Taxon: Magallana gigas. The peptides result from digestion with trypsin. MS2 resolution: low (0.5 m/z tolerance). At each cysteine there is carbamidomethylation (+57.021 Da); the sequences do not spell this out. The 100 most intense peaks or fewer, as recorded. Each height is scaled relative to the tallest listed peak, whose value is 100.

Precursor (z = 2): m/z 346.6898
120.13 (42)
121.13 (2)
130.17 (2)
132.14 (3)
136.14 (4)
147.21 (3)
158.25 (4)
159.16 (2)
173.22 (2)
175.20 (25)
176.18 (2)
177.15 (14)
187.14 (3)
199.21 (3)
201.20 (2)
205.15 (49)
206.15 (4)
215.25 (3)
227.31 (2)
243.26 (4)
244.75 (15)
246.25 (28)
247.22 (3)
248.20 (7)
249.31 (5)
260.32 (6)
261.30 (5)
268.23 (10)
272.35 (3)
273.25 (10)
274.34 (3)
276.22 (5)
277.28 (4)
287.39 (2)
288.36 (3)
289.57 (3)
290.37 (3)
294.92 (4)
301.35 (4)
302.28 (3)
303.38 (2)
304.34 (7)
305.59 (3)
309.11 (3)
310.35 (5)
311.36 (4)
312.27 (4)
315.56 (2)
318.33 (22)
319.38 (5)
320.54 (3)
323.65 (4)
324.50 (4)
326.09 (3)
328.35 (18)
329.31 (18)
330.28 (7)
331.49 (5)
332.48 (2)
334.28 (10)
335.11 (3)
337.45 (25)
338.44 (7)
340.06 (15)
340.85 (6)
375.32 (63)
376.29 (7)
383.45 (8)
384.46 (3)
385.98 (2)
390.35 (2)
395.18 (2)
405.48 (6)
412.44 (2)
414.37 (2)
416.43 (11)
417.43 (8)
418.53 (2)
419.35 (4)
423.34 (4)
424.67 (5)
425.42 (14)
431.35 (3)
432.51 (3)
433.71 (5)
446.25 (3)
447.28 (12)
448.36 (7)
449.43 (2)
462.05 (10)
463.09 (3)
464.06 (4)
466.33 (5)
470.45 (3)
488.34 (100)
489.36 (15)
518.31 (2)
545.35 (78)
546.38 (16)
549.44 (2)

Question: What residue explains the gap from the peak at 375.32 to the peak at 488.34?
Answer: A gap of 113.02 fits leucine or isoleucine (L/I), residue mass 113.08.

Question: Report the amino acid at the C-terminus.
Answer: That is lysine (K).

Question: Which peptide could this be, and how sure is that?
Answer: {"GFIGGNK": "fairly confident"}

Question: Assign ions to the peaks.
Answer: 488.34 -> y5, 375.32 -> y4, 205.15 -> b2, 120.13 -> immonium F, 318.33 -> y3 or b3, 244.75 -> y5++, 489.36 -> y5 isotope, 177.15 -> a2, 376.29 -> y4 isotope, 147.21 -> y1, 187.14 -> b2-H2O

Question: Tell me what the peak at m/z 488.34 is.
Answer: The ion y5 accounts for m/z 488.34: the last 5 residues (IGGNK), charge 1+.

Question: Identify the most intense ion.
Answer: m/z 488.34 is labelled y5, which refers to the last 5 residues (IGGNK), charge 1+.